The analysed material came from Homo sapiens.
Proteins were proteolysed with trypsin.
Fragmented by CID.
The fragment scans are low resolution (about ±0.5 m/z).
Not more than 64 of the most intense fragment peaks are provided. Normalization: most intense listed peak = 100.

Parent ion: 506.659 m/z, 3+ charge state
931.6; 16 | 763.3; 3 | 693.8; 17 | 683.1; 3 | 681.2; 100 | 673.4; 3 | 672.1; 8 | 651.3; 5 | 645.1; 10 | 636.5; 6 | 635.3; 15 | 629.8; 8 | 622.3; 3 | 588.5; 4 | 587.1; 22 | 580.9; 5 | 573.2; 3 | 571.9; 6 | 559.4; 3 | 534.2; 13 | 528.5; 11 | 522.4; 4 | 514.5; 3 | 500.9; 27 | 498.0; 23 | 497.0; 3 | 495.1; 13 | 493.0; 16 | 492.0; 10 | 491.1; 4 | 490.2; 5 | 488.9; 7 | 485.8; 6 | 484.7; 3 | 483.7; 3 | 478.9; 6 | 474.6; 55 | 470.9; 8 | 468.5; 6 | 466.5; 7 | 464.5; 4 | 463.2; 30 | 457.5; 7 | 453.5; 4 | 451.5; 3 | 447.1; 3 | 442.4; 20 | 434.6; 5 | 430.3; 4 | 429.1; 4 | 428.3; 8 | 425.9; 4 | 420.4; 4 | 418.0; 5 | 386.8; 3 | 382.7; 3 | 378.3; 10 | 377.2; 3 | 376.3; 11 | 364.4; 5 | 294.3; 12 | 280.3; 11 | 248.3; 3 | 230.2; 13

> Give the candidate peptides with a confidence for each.
(+229.16)-K(+229.16)PAQTASK(+229.16)
Conf.: secure, 99%
Alternatives: n/a

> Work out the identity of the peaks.
y1 (376.3) | y2 (463.2) | y3 (534.2) | y4 (635.3) | y5 (763.3) | y7 (931.6) | b1 (587.1) | b1^2 (294.3) | b3^2 (378.3) | b4^2 (442.4) | b5^2 (493.0) | b6^2 (528.5) | b7^2 (571.9) | a1 (559.4) | parent-18^3 (500.9) | y1 13C (377.2)